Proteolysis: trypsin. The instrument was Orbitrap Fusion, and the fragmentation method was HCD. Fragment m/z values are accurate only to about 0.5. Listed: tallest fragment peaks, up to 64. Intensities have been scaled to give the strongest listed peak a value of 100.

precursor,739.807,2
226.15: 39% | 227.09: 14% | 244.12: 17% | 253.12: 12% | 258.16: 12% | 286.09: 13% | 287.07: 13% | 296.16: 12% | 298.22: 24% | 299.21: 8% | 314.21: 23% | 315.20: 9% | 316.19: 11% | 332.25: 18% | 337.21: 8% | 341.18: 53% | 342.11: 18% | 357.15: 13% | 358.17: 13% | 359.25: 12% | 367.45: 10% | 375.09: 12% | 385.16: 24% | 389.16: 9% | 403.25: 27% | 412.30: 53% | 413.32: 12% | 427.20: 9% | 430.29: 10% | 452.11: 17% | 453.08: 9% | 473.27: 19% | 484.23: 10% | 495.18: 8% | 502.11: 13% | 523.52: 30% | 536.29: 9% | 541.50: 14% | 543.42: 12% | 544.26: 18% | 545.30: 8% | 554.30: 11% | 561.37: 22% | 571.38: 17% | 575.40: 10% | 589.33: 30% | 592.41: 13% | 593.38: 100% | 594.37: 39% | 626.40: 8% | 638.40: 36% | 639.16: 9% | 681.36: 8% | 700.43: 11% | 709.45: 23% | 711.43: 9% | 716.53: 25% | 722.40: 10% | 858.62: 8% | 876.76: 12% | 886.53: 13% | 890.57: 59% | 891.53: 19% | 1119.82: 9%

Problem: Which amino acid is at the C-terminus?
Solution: That is tyrosine (Y).

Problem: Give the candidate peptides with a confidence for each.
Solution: ESDAWPAEPQDAY
Reliability: very high, 99%
Lower-ranked matches: none

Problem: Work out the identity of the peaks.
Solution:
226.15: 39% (n/a) | 227.09: 14% (n/a) | 244.12: 17% (n/a) | 253.12: 12% (y2) | 258.16: 12% (n/a) | 286.09: 13% (n/a) | 287.07: 13% (n/a) | 296.16: 12% (n/a) | 298.22: 24% (n/a) | 299.21: 8% (n/a) | 314.21: 23% (b3-H2O) | 315.20: 9% (n/a) | 316.19: 11% (n/a) | 332.25: 18% (b3) | 337.21: 8% (n/a) | 341.18: 53% (n/a) | 342.11: 18% (n/a) | 357.15: 13% (n/a) | 358.17: 13% (n/a) | 359.25: 12% (n/a) | 367.45: 10% (n/a) | 375.09: 12% (n/a) | 385.16: 24% (b4-H2O) | 389.16: 9% (n/a) | 403.25: 27% (b4) | 412.30: 53% (n/a) | 413.32: 12% (n/a) | 427.20: 9% (n/a) | 430.29: 10% (n/a) | 452.11: 17% (n/a) | 453.08: 9% (n/a) | 473.27: 19% (n/a) | 484.23: 10% (n/a) | 495.18: 8% (n/a) | 502.11: 13% (n/a) | 523.52: 30% (n/a) | 536.29: 9% (n/a) | 541.50: 14% (n/a) | 543.42: 12% (n/a) | 544.26: 18% (n/a) | 545.30: 8% (n/a) | 554.30: 11% (n/a) | 561.37: 22% (a5) | 571.38: 17% (b5-H2O) | 575.40: 10% (n/a) | 589.33: 30% (b5) | 592.41: 13% (n/a) | 593.38: 100% (y5) | 594.37: 39% (y5+i) | 626.40: 8% (n/a) | 638.40: 36% (n/a) | 639.16: 9% (n/a) | 681.36: 8% (n/a) | 700.43: 11% (n/a) | 709.45: 23% (n/a) | 711.43: 9% (n/a) | 716.53: 25% (n/a) | 722.40: 10% (y6) | 858.62: 8% (n/a) | 876.76: 12% (n/a) | 886.53: 13% (b8) | 890.57: 59% (y8) | 891.53: 19% (y8+i) | 1119.82: 9% (n/a)

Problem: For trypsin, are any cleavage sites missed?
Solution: Zero missed sites.

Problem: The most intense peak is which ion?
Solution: It is y5 at m/z 593.38: the last 5 residues (PQDAY), charge 1+.